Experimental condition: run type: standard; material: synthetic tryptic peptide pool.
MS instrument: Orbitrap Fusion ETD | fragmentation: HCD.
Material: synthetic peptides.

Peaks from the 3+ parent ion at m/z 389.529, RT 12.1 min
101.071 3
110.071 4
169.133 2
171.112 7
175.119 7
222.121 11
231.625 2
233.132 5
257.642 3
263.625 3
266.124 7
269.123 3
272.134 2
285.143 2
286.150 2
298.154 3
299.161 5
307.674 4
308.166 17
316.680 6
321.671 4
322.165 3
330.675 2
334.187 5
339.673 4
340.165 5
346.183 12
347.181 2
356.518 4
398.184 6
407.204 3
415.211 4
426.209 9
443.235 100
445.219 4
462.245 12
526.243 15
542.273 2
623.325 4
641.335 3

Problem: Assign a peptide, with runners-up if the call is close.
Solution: M[+15.9949]LHQPTPGNR
Certainty: very strong, 98%
Alternatives: none close

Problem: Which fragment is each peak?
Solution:
* 175.119 = y1
* 346.183 = y3
* 443.235 = y4
* 222.121 = y4++
* 641.335 = y6
* 398.184 = b3
* 526.243 = b4
* 263.625 = b4++
* 272.134 = y2-NH3
* 426.209 = y4-NH3
* 623.325 = y6-H2O
* 445.219 = y8-NH3++
* 334.187 = b3-CH4SO
* 462.245 = b4-CH4SO
* 233.132 = a2
* 266.124 = int(HQ)
* 269.123 = int(PGN)
* 101.071 = Imm-Q
* 110.071 = Imm-H
* 347.181 = y3 isotope

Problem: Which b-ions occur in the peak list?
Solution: b3 and b4.

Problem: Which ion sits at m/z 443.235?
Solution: The signal at m/z 443.235 corresponds to y4, namely the last 4 residues (PGNR), charge 1+.

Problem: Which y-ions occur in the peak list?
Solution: y1, y3, y4 and y6.

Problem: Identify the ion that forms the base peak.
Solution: Identity of m/z 443.235: y4 - the last 4 residues (PGNR), charge 1+.